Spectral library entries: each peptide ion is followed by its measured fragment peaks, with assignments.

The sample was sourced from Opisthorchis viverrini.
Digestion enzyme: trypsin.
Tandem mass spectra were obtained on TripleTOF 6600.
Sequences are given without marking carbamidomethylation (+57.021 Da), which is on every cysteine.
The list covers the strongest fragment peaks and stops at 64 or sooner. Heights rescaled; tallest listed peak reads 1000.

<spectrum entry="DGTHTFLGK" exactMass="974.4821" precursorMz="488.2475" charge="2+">
<peak_mz>110.071 120.082 129.100 129.117 147.119 186.125 187.111 204.130 204.148 215.139 276.138 309.178 317.220 351.707 383.173 402.224 411.173 421.741 430.754 464.292 470.273 479.256 479.712 479.766 512.218 565.330 641.264 647.316 659.275 701.383 702.396 702.433 754.351 760.386 772.349 829.377 847.407 860.452 913.453 939.453 957.469 975.485 975.555</peak_mz>
<RelativeIntensity>17 20 30 13 17 13 10 23 40 11 10 15 16 30 13 33 17 13 30 33 15 41 13 47 27 35 30 13 27 35 57 17 21 20 63 42 11 93 13 17 115 1000 77</RelativeIntensity>
<ion>"immonium H" "immonium F" "" "" "" "y2-H2O" "y2-NH3" "" "" "" "" "" "y3" "y6 2+" "" "y7 2+" "" "" "" "y4" "" "" "" "" "b5" "y5" "b6-H2O" "" "b6" "" "y6" "" "b7-H2O" "" "b7" "b8" "" "y8" "" "" "" "precursor" ""</ion>
</spectrum>
Confidence: very high

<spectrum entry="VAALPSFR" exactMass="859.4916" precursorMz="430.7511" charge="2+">
<peak_mz>143.118 143.136 157.134 171.113 173.124 175.120 185.126 197.128 208.951 208.962 210.956 242.147 242.164 253.640 256.168 284.195 303.176 310.197 318.917 320.913 327.220 327.240 345.701 355.230 355.252 355.262 396.207 400.480 409.224 415.036 416.256 445.737 466.931 489.248 502.283 506.273 507.311 527.287 592.325 596.364 614.368 619.315 619.357 619.389 621.310 690.359 690.390 690.411 690.437 690.536 761.395 761.424 761.443 890.483</peak_mz>
<RelativeIntensity>260 19 37 432 19 22 38 30 52 26 23 316 71 58 41 31 38 23 42 45 15 176 19 146 19 15 16 71 34 22 52 30 15 46 41 1000 15 15 15 56 15 30 201 62 23 95 485 259 55 16 52 174 130 19</RelativeIntensity>
<ion>"a2" "" "" "b2" "" "y1" "" "" "" "" "" "b3" "" "y4 2+" "int(AAL)" "" "" "" "" "" "" "a4" "y6 2+" "b4" "" "" "" "" "y3" "" "" "" "" "y4-NH3" "" "y4" "" "" "" "" "" "" "y5" "" "" "" "y6" "" "" "" "" "y7" "" ""</ion>
</spectrum>
Confidence: very high

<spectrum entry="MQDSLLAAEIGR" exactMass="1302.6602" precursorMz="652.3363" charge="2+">
<peak_mz>129.107 133.083 133.097 136.077 149.078 175.109 177.110 182.086 200.138 221.141 244.090 260.108 265.157 306.188 309.192 316.150 350.141 353.216 358.103 375.136 429.181 444.155 444.193 447.196 467.760 474.263 512.221 545.307 547.248 575.237 586.833 591.367 596.303 616.322 616.342 616.372 635.339 635.383 635.435 724.342 729.392 729.423 729.451 838.419 842.529 843.471 851.377 878.467 929.528 929.577 934.493 1044.542 1044.583 1045.522 1111.493 1155.585 1172.638 1190.573 1222.606 1285.653 1727.792 1727.910</peak_mz>
<RelativeIntensity>204 695 316 199 175 125 467 96 146 292 117 233 95 199 87 141 83 87 83 146 87 96 184 112 87 154 113 526 117 175 95 104 95 204 438 467 141 525 125 125 146 671 262 87 329 89 90 83 350 204 467 378 1000 175 58 59 59 87 59 212 154 96</RelativeIntensity>
<ion>"" "" "" "" "" "" "" "" "" "" "" "b2" "" "" "" "int(DSL)" "" "" "b3-NH3" "b3" "" "b4-H2O" "" "" "" "y4" "" "y5" "" "" "" "" "" "" "y6" "" "" "" "" "" "" "y7" "" "" "" "" "" "" "y9" "" "" "" "y10" "" "" "y11-NH3" "y11" "" "" "" "" ""</ion>
</spectrum>
Confidence: very high